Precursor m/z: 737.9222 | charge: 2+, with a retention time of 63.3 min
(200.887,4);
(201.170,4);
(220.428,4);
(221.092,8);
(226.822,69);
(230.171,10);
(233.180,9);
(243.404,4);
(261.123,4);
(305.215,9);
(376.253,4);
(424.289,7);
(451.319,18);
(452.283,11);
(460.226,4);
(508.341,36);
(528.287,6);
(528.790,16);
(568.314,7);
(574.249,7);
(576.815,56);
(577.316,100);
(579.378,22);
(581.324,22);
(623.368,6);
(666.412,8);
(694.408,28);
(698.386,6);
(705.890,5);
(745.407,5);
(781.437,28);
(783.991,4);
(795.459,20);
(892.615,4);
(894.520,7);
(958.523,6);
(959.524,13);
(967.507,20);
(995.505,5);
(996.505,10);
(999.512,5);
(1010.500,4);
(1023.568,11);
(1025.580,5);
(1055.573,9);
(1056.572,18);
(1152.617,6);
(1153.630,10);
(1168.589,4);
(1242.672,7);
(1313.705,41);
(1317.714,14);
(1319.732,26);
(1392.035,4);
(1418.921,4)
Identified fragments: 451.32 (y1) | 508.34 (y2) | 623.37 (y3) | 894.52 (y6) | 1023.57 (y7) | 452.28 (b1) | 581.32 (b2) | 694.41 (b3) | 781.44 (b4) | 967.51 (b6) | 424.29 (a1) | 666.41 (a3) | 305.22 (tag ion)
Interpretation: (tmtpro)-FEISADGK(tmtpro)
Estimated probability: 99%
Molecular formula: C54[13C]14H109N11[15N]4O20
Mass error: -1.8 ppm
Cleavages seen: 7 of 7
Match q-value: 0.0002
Protein: Uncharacterized protein (Bd1260, Q6MNJ3)
Residues: 249-256
Neutral mass: 1473.830 Da
Stretches of unproven order: none

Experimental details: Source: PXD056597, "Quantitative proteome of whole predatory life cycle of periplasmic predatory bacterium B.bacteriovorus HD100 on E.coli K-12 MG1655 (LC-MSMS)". The biological material was derived from Bdellovibrio bacteriovorus HD100. Experimental condition: strain: HD100 and K-12 MG1655; material: cell pellet; genotype: wild type; medium: Ca/HEPES buffer. The proteins had been digested by trypsin. Recorded on Orbitrap Fusion Lumos.